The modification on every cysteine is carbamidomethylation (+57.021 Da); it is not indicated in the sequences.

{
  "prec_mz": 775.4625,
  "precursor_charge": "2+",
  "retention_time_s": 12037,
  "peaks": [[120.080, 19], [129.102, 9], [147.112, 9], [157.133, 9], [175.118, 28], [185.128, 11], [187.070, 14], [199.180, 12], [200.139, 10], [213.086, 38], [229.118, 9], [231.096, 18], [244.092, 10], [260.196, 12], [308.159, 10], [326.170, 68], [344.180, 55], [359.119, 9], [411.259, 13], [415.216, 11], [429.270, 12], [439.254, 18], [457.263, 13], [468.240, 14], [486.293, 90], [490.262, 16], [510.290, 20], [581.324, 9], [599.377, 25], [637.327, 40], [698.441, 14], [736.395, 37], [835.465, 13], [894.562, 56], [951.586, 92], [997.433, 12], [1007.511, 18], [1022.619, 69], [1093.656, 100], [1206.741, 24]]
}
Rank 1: ETLIAAGPVVLPELK
Probability: 0.99
Chemical formula: C72H124N16O21
Intensity explained: 72%
Cleavages seen: 11 of 14
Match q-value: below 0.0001
Order not fixed by the main ion series: E1-T2, P8-V9, P12-E13
Fragment assignments: y11+ = 1093.656 | y9+ = 951.586 | y4+ = 486.293 | y10+ = 1022.619 | b3-H2O+ = 326.170 | y8+ = 894.562 | b3+ = 344.180 | b2-H2O+ = 213.086 | y5+ = 599.377 | y12+ = 1206.741 | b5-H2O+ = 510.290 | b4-H2O+ = 439.254 | b2+ = 231.096 | y6+ = 698.441 | b4+ = 457.263 | a4+ = 429.270 | y2+ = 260.196 | internal IA = 185.128 | internal IA-CO = 157.133 | b6-H2O+ = 581.324 | y1-H2O+ = 129.102 | y1+ = 147.112

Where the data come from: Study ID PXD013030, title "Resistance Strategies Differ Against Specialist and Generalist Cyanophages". Peptides were generated by digestion with trypsin. Spectra from Q Exactive, fragmentation method HCD.